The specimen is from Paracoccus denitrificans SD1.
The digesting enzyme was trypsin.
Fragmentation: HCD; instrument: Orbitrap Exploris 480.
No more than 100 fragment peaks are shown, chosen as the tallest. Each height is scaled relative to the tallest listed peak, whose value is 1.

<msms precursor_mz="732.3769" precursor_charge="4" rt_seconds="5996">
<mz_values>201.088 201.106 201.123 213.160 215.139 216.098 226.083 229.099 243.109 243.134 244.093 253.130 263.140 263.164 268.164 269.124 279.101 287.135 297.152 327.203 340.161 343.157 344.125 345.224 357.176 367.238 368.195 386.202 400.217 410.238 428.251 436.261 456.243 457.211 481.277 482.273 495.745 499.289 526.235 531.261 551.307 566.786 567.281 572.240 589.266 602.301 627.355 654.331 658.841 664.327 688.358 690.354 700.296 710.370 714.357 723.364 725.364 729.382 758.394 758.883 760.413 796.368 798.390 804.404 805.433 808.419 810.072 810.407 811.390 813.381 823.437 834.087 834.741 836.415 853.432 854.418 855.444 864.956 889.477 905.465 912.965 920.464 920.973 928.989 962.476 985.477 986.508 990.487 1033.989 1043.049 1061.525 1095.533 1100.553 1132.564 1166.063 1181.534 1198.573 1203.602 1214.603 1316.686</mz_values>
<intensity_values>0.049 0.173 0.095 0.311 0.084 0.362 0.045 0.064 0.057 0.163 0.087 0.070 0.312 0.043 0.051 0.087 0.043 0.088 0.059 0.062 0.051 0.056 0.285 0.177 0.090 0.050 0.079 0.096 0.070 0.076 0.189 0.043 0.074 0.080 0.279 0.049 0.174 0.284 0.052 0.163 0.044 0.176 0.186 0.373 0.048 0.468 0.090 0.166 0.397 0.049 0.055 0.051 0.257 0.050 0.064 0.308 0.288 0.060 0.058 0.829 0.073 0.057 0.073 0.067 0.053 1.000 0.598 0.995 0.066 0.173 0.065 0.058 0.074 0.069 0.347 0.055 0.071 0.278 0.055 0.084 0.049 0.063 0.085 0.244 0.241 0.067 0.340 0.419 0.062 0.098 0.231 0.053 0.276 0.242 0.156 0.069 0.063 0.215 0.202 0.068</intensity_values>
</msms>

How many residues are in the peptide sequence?
Its length is 28 residues.

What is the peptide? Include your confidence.
IVNTAPMDLDQIVAEIAAAHQAGHDVAR
P(correct): 99%

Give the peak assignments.
345.224 = y3, 654.331 = y6, 725.364 = y7, 853.432 = y8, 990.487 = y9, 495.745 = y9^2+, 1061.525 = y10, 531.261 = y10^2+, 1132.564 = y11, 566.786 = y11^2+, 1203.602 = y12, 602.301 = y12^2+, 1316.686 = y13, 658.841 = y13^2+, 723.364 = y14^2+, 758.883 = y15^2+, 808.419 = y16^2+, 864.956 = y17^2+, 928.989 = y18^2+, 986.508 = y19^2+, 1043.049 = y20^2+, 1100.553 = y21^2+, 1166.063 = y22^2+, 1214.603 = y23^2+, 810.072 = y23^3+, 213.160 = b2, 327.203 = b3, 428.251 = b4, 499.289 = b5, 1198.573 = b11, 714.357 = y14-H2O^2+, 920.464 = y18-NH3^2+, 410.238 = b4-H2O, 481.277 = b5-H2O, 1181.534 = b11-NH3, 201.088 = int. AE, 201.106 = int. PM-CO, 215.139 = int. EI-CO, 216.098 = int. NT, 229.099 = int. PM, 243.134 = int. EI, 244.093 = int. DQ, 269.124 = int. NTA-H2O, 287.135 = int. NTA, 344.125 = int. PMD, 357.176 = int. LDQ, 386.202 = int. VNTA, 456.243 = int. DQIV, 457.211 = int. PMDL, 572.240 = int. PMDLD, 700.296 = int. PMDLDQ, 810.407 = y23^3+ isotope, 920.973 = y18-NH3^2+ isotope

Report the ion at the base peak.
Peak at m/z 808.419, assigned y16^2+: the last 16 residues (VAEIAAAHQAGHDVAR), charge 2+.

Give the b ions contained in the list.
b2, b3, b4, b5 and b11.

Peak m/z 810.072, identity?
m/z 810.072 corresponds to y23^3+, i.e. the last 23 residues (PMDLDQIVAEIAAAHQAGHDVAR), charge 3+.